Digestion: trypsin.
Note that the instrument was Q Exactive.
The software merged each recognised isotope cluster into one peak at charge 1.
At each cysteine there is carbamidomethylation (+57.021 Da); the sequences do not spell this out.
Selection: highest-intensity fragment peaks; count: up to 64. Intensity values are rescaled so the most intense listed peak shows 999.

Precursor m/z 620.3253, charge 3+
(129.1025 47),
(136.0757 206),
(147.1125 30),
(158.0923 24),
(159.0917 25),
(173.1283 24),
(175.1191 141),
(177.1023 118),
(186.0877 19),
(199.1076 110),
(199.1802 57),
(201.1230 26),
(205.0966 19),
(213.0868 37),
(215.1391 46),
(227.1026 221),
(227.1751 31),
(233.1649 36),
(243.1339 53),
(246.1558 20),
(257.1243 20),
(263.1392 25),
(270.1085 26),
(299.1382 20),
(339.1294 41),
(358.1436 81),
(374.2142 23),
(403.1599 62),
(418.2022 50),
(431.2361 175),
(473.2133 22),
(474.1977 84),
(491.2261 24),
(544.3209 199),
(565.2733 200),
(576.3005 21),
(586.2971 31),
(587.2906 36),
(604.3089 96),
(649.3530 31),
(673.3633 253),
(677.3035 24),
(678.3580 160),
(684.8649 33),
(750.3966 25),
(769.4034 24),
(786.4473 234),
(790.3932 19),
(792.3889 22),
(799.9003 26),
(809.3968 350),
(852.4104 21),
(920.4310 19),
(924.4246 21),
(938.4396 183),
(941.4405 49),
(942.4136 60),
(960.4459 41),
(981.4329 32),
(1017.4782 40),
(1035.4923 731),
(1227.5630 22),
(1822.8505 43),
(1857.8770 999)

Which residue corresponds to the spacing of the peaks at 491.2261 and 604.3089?
A gap of 113.0828 fits leucine or isoleucine (L/I), residue mass 113.0841.

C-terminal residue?
Arginine [R].

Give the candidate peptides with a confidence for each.
QQYALPDGSIIEIGQAR - 0.99

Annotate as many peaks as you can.
673.3633 y6, 786.4473 y7, 136.0757 immonium Y, 544.3209 y5, 431.2361 y4, 175.1191 y1, 604.3089 b5, 474.1977 b4-NH3, 403.1599 b3-NH3, 960.4459 b9, 586.2971 b5-H2O, 270.1085 int. PDG, 158.0923 y1-NH3, 491.2261 b4, 374.2142 y3, 473.2133 b4-H2O, 257.1243 b2, 246.1558 y2